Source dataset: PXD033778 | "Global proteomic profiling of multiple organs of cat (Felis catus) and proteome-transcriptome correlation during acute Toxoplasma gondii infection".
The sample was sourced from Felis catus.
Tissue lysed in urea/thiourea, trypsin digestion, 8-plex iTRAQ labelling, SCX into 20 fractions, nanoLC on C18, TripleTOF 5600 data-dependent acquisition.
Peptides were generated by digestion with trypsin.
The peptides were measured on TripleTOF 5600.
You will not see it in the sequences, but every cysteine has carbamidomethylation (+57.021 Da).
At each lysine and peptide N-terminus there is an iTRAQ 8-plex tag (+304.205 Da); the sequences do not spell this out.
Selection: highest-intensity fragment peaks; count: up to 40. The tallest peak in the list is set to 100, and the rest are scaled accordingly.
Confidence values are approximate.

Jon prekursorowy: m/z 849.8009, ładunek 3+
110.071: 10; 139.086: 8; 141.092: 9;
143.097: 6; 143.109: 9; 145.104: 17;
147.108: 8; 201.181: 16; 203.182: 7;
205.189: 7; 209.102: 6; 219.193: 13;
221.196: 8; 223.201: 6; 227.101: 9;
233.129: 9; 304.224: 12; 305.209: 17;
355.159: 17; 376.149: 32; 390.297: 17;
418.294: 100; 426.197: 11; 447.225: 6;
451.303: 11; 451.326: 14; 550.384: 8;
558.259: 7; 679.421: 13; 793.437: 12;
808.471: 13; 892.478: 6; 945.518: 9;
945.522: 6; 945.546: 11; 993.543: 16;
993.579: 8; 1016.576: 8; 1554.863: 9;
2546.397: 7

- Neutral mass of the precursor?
  2546.381 Da, i.e. (m/z − 1.00728) × 3.

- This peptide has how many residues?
  17 residues in total.

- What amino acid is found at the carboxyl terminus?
  K, lysine.

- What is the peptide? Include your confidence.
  {"LPYDVTPEQALAHEEVK": 0.99}

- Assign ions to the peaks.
  451.326 [y1] | 550.384 [y2] | 679.421 [y3] | 808.471 [y4] | 945.522 [y5] | 1016.576 [y6] | 1554.863 [y11] | 418.294 [b1] | 793.437 [b4] | 993.543 [b6] | 390.297 [a1] | 209.102 [int AH] | 227.101 [int PE] | 355.159 [int PEQ] | 376.149 [int PYD] | 426.197 [int PEQA] | 110.071 [imm H] | 305.209 [cleaved tag]

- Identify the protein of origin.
  IQ motif containing GTPase activating protein 1 (IQGAP1, A0ABI7Y4J9), residues 1112 to 1128.

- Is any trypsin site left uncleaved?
  None.